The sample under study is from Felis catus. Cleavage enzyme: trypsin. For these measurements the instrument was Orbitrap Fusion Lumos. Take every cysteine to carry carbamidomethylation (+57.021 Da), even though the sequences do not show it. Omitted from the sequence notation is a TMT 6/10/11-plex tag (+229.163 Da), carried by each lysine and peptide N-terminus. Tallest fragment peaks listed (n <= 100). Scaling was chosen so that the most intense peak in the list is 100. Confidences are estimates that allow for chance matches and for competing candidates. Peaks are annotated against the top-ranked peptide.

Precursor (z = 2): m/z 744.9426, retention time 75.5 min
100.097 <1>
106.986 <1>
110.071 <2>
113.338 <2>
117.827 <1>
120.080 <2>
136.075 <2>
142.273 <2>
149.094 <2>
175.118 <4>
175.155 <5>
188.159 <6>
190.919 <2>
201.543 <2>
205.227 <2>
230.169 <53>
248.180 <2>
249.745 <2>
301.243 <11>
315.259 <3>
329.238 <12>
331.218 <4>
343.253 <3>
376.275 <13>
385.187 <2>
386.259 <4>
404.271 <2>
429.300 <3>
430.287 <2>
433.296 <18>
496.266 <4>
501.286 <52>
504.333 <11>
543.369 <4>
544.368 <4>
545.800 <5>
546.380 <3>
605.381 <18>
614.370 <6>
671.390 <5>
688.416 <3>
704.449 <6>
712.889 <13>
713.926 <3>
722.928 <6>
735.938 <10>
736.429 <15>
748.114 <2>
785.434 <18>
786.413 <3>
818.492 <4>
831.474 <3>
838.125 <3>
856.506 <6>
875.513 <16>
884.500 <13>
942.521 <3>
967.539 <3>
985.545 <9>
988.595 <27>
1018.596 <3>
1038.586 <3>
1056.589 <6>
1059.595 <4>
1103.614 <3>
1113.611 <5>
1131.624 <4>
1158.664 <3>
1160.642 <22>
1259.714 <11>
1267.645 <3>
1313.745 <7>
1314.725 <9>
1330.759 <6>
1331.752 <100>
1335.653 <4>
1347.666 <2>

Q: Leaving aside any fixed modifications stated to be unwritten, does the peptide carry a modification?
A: None to report.

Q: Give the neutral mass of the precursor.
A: 1487.871 Da, where the mass equals 2 times (m/z − 1.00728).

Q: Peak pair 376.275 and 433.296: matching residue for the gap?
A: A difference of 57.021 is observed; it matches glycine (G), residue mass 57.021.

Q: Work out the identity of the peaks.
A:
* 376.28 = y1 +K
* 433.30 = y2 +G
* 504.33 = y3 +A
* 605.38 = y4 +T
* 704.45 = y5 +V
* 818.49 = y6 +N
* 875.51 = y7 +G
* 988.60 = y8 +L
* 1103.61 = y9 +D
* 1160.64 = y10 +G
* 329.24 = b1 +V
* 386.26 = b2 +G
* 501.29 = b3 +D
* 614.37 = b4 +L
* 671.39 = b5 +G
* 785.43 = b6 +N
* 884.50 = b7 +V
* 985.55 = b8 +T
* 1056.59 = b9 +A
* 1113.61 = b10 +G
* 967.54 = b8-H2O
* 301.24 = a1
* 856.51 = a7
* 735.94 = precursor-H2O++
* 736.43 = precursor-NH3++
* 230.17 = intact tag

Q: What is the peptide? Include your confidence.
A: {"VGDLGNVTAGK": "99%"}

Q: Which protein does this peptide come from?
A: Superoxide dismutase [Cu-Zn] (A0ABI7XFG6), residues 148 to 158 (not unique: other genes encoding it, 4).

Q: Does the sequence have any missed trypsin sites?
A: Zero missed sites.

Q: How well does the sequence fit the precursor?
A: The expected m/z is 744.9429, making the error -0.5 ppm.